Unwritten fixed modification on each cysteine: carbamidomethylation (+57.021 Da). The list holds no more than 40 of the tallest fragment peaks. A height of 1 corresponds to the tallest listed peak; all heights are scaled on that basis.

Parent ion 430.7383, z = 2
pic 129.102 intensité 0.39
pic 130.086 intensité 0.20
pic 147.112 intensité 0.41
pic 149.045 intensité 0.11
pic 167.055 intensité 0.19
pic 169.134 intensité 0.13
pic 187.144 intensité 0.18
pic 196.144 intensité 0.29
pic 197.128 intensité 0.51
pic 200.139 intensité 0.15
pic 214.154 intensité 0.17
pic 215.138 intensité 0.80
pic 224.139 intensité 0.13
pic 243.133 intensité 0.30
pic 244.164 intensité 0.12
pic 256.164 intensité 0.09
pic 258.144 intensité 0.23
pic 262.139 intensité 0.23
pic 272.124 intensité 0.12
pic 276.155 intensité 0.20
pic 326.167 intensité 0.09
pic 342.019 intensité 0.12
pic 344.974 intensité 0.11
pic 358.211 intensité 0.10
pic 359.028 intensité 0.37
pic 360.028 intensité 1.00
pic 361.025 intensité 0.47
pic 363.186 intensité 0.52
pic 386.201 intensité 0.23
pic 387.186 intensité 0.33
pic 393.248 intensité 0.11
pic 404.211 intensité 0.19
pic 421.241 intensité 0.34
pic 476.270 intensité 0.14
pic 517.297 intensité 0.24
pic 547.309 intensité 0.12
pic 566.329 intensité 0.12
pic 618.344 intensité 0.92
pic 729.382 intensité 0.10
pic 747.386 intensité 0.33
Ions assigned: 147.112 [y1 +K]; 262.139 [y2 +D]; 363.186 [y3 +T]; 476.270 [y4 +I]; 547.309 [y5 +A]; 618.344 [y6 +A]; 747.386 [y7 +E]; 243.133 [b2 +IE]; 129.102 [y1-18]; 130.086 [y1-17]; 729.382 [y7-18]; 215.138 [a2]; 256.164 [internal AAI]; 272.124 [internal EAA]
Matches:
- IEAAITDK (0.99)
PTMs: none; Molecular formula: C37H65N9O14; Theoretical neutral mass: 859.4651 Da; Explained intensity: 43%; Backbone bonds with an ion: 7 of 7; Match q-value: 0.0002; Precursor neutral mass: 859.462 Da; Order not shown by the fragments: none

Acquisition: Digested with trypsin. Run on Q Exactive, fragmented with HCD.